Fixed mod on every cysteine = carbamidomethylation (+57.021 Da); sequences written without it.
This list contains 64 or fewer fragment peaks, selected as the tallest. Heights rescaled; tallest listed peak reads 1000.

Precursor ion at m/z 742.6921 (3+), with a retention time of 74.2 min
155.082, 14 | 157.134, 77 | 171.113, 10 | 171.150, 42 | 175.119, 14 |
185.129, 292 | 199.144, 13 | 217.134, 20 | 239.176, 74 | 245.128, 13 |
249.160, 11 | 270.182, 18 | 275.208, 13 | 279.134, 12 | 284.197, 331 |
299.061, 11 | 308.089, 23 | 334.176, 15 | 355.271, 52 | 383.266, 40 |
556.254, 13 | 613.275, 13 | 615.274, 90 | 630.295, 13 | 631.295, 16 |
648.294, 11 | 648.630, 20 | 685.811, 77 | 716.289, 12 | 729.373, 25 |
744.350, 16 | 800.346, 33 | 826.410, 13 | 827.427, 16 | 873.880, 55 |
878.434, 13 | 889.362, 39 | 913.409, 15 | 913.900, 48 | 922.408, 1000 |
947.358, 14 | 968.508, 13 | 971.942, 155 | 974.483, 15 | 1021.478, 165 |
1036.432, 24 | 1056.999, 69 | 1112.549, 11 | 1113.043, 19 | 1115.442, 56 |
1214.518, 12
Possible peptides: {"IAVVPFNDRVPAACCMYSR": "almost certain"}
Mods: only the fixed ones | Molecular formula: C96H152N28O27S3 | Intensity explained: 84% | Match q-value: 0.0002 | Protein match: Putative salivary protein (8037993, Q4PN05) | Measured neutral mass: 2225.054 Da | Order not fixed by the main ion series: N7-D8, P11-A12, A13-C14, M16-S18
Assigned peaks: 157.134 (a(2)+); 171.113 (internal AV); 171.150 (internal VV-CO); 175.119 (y(1)+); 185.129 (b(2)+); 199.144 (internal VV); 245.128 (y(2)-NH3+); 270.182 (internal AVV); 284.197 (b(3)+); 355.271 (a(4)+); 383.266 (b(4)+); 556.254 (y(4)+); 648.294 (y(16)+++); 648.630 (y(16)+++ isotope); 685.811 (y(11)++); 716.289 (y(5)+); 729.373 (internal PFNDRV); 800.346 (y(13)++); 873.880 (y(14)++); 913.409 (y(15)-H2O++); 913.900 (y(15)-NH3++); 922.408 (y(15)++); 947.358 (y(7)+); 971.942 (y(16)++); 1021.478 (y(17)++); 1056.999 (y(18)++); 1115.442 (y(9)+); 1214.518 (y(10)+)

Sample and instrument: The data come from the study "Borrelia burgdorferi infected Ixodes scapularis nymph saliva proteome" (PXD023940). Peptides were produced with trypsin as the protease. Instrument used: Q Exactive.